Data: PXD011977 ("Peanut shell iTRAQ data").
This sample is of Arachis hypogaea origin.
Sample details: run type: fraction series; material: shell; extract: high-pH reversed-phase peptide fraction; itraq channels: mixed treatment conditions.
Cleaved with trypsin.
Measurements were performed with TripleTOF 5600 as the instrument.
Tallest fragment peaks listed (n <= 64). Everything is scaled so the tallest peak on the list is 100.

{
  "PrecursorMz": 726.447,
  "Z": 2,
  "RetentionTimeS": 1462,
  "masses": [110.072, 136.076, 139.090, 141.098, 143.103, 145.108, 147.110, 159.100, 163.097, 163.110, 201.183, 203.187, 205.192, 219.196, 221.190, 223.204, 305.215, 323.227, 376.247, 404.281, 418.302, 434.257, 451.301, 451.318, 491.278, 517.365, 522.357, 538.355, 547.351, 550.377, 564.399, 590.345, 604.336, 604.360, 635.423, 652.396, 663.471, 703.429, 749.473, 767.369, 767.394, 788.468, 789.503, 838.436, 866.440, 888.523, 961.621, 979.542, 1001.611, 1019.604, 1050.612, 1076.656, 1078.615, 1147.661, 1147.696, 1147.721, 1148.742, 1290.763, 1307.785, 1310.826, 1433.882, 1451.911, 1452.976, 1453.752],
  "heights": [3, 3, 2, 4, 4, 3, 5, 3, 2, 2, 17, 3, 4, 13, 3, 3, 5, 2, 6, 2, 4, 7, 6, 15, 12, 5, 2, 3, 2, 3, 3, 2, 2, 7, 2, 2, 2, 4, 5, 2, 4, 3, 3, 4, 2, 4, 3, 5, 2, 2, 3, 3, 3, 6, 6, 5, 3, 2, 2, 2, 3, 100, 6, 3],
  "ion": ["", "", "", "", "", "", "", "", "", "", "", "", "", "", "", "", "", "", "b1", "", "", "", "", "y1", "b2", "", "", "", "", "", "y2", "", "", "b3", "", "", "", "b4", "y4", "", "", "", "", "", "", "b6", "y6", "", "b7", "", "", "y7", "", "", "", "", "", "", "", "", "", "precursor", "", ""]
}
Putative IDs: {"[iTRAQ8plex]-ADLVNALK[iTRAQ8plex]": "very strong, 98%"}
Chemical formula: C51[13C]14H114N16[15N]2O18
Monoisotopic mass: 1450.8969 Da
Bond coverage: 6 of 7
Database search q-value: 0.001
Observed mass: 1450.879 Da